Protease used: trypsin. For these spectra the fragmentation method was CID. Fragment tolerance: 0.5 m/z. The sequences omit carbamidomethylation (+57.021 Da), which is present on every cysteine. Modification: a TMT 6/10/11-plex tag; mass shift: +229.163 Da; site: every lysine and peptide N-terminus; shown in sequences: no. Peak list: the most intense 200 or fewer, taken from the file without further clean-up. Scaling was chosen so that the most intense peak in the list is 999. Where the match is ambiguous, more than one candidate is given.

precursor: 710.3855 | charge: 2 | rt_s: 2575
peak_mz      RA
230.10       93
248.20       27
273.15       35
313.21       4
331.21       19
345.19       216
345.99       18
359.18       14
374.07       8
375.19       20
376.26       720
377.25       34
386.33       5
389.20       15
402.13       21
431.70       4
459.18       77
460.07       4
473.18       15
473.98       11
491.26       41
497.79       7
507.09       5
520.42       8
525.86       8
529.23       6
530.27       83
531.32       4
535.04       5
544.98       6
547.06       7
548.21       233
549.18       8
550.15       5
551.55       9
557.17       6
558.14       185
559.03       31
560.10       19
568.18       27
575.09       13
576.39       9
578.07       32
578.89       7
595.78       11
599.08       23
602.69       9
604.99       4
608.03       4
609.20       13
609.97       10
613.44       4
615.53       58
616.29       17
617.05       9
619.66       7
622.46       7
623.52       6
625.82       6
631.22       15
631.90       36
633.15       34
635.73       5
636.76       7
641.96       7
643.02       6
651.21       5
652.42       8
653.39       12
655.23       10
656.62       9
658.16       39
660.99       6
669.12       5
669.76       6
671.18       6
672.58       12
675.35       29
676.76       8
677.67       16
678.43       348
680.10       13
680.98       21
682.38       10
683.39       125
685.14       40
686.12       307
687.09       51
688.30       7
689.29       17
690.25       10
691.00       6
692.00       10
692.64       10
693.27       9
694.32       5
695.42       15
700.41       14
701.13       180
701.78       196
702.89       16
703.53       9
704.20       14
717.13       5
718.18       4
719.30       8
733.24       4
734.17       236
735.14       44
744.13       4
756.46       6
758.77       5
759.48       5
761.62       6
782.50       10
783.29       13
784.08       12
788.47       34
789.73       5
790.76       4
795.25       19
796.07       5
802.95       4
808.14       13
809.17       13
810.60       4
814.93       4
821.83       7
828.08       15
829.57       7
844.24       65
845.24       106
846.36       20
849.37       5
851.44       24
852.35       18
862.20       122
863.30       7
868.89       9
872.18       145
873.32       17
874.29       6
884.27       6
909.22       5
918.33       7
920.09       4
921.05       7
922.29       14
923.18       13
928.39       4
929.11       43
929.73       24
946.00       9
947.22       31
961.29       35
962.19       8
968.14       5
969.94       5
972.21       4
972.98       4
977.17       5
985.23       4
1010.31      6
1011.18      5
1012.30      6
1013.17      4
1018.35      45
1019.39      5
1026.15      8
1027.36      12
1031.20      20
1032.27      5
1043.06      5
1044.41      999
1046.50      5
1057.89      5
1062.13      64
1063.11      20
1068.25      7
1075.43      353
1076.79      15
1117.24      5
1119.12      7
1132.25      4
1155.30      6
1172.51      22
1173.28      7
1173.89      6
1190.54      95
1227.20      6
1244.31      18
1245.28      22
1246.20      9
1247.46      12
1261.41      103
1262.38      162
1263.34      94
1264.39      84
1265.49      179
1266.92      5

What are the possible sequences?
DGGVQWGDK
Probability correct: 0.99

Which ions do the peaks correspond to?
345.19,b1
376.26,y1
377.25,y1 isotope
402.13,b2
459.18,b3
460.07,b3 isotope
491.26,y2
530.27,y3-H2O or a4
548.21,y3
549.18,y3 isotope
558.14,b4
559.03,b4 isotope
658.16,a5
686.12,b5
687.09,b5 isotope
701.13,parent-H2O 2+
734.17,y4
735.14,y4 isotope
845.24,y5-NH3
846.36,y5-NH3 isotope
862.20,y5
863.30,y5 isotope
872.18,b6
873.32,b6 isotope
961.29,y6
962.19,y6 isotope
1018.35,y7
1019.39,y7 isotope
1044.41,b8
1075.43,y8